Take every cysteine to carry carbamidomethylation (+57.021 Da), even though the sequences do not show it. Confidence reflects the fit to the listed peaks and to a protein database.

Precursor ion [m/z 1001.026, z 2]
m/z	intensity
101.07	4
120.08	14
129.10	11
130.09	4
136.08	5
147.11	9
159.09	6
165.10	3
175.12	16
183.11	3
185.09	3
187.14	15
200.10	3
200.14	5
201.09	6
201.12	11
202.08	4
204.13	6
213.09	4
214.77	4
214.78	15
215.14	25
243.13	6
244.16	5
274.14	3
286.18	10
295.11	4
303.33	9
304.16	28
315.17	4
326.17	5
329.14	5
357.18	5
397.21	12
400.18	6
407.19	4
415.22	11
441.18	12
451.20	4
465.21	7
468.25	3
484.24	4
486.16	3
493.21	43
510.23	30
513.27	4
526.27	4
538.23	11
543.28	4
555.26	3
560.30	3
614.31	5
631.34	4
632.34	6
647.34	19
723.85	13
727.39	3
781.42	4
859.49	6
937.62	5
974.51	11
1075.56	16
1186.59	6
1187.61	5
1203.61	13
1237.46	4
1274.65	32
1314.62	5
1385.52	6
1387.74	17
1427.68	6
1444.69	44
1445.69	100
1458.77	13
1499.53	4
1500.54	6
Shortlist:
  TLAEQALAQTDLVSNDAIK	firm
Mods: none; Calculated mass: 2000.0426 Da; Intensity explained: 34%; Cleavages seen: 13 of 18; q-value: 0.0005
Matched peaks: 1274.65 y12; 215.14 b2; 647.34 y6; 1387.74 y13; 1075.56 y10; 187.14 a2; 1203.61 y11; 1458.77 y14; 397.21 b4-H2O; 974.51 y9; 415.22 b4; 129.10 y1-H2O; 286.18 b3; 147.11 y1; 400.18 internal-AEQA; 859.49 y8; 1186.59 y11-NH3; 329.14 internal-AEQ; 614.31 b6; 543.28 b5; 130.09 y1-NH3; 781.42 b8-NH3; 101.07 imm. Q; 727.39 b7; 560.30 y5

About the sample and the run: Protease: trypsin. Note that the instrument was Q Exactive HF.